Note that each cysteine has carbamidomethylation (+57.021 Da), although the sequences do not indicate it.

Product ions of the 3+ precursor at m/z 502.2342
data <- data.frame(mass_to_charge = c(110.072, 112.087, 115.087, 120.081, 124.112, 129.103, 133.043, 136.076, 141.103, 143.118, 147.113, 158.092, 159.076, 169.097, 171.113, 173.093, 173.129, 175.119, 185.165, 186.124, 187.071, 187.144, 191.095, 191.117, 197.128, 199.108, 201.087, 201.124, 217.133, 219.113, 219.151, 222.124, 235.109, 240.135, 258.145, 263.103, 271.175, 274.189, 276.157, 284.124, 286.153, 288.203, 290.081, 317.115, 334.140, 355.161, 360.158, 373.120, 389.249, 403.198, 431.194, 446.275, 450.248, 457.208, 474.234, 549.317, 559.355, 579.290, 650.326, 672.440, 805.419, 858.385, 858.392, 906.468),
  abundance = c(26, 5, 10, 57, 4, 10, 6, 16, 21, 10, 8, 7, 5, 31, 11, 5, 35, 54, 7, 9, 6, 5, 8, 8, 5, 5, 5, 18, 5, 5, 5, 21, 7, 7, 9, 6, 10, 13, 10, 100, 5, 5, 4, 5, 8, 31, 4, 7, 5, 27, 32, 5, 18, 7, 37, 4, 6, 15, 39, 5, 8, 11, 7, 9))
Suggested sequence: AFCETFVAEFQR
P(correct): 0.90
Calculated monoisotopic mass: 1503.6816 Da | Error: -0.6 ppm | Backbone bonds with an ion: 5 of 11 | From protein: Cysteine protease YraA (yraA1, A0ABY3YVX8) | Protein positions: 166-177 | Order taken from the database: A1-F2, C3-V7, F10-Q11
Fragment annotation: {"imm R-NH3": 112.087, "imm F": 120.081, "imm C(cam)": 133.043, "y1-NH3": 158.092, "y1": 175.119, "a2": 191.117, "b2": 219.113, "y2-NH3": 286.153, "y3": 450.248, "y4": 579.290, "y5": 650.326}

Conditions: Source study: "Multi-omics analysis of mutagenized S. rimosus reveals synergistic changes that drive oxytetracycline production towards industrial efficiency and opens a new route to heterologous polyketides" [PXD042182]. Organism(s): Streptomyces rimosus subsp. rimosus. The sample: material: cells. Digestion was done with trypsin. Run on Q Exactive HF. Fragment peaks have been charge-reduced to 1+ wherever their charge could be determined.